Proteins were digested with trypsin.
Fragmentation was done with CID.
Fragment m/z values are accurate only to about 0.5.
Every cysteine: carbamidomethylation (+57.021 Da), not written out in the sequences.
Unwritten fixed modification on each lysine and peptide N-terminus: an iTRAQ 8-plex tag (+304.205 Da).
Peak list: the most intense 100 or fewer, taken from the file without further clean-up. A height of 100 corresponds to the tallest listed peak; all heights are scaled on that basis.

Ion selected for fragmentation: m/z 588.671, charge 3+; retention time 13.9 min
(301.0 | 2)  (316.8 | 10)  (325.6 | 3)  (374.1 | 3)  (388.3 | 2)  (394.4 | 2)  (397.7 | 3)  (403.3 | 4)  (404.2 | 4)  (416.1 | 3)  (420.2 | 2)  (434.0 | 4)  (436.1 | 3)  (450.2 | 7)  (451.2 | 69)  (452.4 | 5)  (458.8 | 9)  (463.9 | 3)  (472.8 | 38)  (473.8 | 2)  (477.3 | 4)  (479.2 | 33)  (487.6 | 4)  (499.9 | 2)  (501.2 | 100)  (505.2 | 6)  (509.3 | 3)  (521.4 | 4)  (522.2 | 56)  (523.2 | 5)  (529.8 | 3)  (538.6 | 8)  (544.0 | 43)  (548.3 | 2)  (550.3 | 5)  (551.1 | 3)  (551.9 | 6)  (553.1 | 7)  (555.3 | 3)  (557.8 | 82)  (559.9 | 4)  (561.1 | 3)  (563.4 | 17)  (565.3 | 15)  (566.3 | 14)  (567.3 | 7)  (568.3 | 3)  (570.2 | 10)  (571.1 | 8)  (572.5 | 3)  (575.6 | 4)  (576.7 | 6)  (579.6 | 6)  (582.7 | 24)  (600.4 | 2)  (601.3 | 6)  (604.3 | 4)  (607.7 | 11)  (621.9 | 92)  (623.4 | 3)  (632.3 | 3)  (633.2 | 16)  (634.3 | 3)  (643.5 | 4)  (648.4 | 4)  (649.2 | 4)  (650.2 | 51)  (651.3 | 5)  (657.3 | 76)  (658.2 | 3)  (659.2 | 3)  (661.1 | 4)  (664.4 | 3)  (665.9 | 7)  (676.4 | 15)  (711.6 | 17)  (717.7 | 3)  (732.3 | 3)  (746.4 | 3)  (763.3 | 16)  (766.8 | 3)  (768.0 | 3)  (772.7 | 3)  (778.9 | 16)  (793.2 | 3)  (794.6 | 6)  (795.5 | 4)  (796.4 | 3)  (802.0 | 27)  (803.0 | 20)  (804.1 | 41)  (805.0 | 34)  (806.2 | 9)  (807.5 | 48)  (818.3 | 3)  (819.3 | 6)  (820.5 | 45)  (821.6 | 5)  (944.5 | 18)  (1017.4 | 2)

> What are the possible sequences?
EEIMHGLQAK
ID confidence: high

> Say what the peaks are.
- 451.2: y1+
- 522.2: y2+
- 650.2: y3+
- 763.3: y4+
- 820.5: y5+
- 479.2: y6++
- 563.4: b2+
- 676.4: b3+
- 807.5: b4+
- 944.5: b5+
- 472.8: b5++
- 501.2: b6++
- 557.8: b7++
- 621.9: b8++
- 657.3: b9++
- 633.2: y3-NH3+
- 582.7: prec-H2O+++
- 452.4: y1+ isotope
- 523.2: y2+ isotope
- 634.3: y3-NH3+ isotope
- 651.3: y3+ isotope
- 821.6: y5+ isotope

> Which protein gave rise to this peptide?
26S proteasome regulatory subunit RPN5 (RPN5, Q12250), residues 436 to 445.

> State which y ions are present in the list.
y1, y2, y3, y4, y5 and y6.